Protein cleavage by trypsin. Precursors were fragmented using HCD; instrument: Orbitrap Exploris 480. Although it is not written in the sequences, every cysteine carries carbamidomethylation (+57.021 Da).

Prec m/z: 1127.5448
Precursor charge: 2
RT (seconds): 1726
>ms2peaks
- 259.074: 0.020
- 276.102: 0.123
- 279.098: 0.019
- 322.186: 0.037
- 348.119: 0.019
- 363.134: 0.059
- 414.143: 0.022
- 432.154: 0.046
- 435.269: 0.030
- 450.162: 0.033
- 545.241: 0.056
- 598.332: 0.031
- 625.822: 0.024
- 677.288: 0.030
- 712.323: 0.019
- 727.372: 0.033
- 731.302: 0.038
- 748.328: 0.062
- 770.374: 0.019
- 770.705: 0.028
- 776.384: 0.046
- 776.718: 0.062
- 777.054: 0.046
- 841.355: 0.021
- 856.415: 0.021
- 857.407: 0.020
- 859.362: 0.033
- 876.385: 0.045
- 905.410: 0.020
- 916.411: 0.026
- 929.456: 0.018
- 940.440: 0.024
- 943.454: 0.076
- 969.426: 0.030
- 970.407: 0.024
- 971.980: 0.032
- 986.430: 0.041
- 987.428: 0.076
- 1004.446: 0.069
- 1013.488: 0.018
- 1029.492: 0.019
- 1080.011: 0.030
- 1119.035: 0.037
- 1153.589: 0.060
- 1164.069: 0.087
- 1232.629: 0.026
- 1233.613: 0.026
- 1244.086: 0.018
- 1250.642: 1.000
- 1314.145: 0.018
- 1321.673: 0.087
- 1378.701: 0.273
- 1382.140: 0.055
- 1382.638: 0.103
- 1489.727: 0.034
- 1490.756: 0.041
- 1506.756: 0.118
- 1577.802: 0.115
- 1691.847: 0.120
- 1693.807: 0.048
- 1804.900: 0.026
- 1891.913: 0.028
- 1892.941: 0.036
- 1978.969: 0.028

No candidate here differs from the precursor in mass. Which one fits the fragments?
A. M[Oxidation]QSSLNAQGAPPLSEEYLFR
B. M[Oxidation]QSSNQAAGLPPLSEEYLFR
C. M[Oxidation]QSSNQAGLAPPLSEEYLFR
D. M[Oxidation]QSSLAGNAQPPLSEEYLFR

Candidate A, M[Oxidation]QSSLNAQGAPPLSEEYLFR. Matches (b and y ions) = 23 for A, 15 for B, 16 for C and 18 for D.

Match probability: 0.99
Ion assignments:
mz,ion
1250.642,y10
1378.701,y12
276.102,b2
1691.847,y15
1506.756,y13
1577.802,y14
1321.673,y11
943.454,y7
987.428,b10-NH3
1004.446,b10
748.328,b7
1153.589,y9
363.134,b3
545.241,b5-H2O
432.154,b4-H2O
876.385,b8
986.430,b10-H2O
731.302,b7-NH3
1119.035,parent-NH3++
322.186,y2
1489.727,y13-NH3
859.362,b8-NH3
727.372,y5
450.162,b4
598.332,y4
677.288,b6
435.269,y3
1978.969,y18
1804.900,y16
1232.629,y10-H2O
1233.613,y10-NH3
940.440,b10-CH4SO
625.822,y10++
856.415,y6
259.074,b2-NH3